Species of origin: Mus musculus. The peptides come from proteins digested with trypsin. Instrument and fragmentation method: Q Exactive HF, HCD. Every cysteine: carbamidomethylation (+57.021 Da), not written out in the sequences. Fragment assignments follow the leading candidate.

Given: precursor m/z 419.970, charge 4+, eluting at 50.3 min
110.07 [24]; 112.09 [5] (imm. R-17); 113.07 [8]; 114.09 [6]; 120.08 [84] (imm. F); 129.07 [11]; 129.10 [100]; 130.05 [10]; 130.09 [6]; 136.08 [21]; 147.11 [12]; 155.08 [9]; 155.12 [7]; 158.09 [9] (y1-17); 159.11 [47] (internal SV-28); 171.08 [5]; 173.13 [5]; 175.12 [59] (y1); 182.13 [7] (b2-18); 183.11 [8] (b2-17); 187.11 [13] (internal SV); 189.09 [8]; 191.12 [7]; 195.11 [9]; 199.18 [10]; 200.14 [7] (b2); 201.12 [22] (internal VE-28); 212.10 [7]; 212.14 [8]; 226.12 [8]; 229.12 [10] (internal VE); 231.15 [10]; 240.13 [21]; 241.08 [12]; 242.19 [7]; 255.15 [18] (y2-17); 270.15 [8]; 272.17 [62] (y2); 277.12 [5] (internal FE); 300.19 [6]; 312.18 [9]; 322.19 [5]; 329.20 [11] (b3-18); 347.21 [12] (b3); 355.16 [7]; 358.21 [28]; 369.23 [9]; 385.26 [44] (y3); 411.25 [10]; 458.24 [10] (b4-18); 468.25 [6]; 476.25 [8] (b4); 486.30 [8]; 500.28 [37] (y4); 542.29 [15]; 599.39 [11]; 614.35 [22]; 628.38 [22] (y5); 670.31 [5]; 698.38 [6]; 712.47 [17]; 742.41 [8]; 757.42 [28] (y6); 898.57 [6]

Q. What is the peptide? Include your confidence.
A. KAFEEESVEKDIPR
Match confidence: 99%

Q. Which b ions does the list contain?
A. b2, b3 and b4.

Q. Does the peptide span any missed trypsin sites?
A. After K1 and K10; 2 in total.

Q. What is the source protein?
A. Chitinase-like protein 3 (Chil3, O35744), residues 164 to 177.

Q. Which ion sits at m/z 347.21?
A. Ion b3 is the peak at m/z 347.21: the first 3 residues (KAF), charge 1+.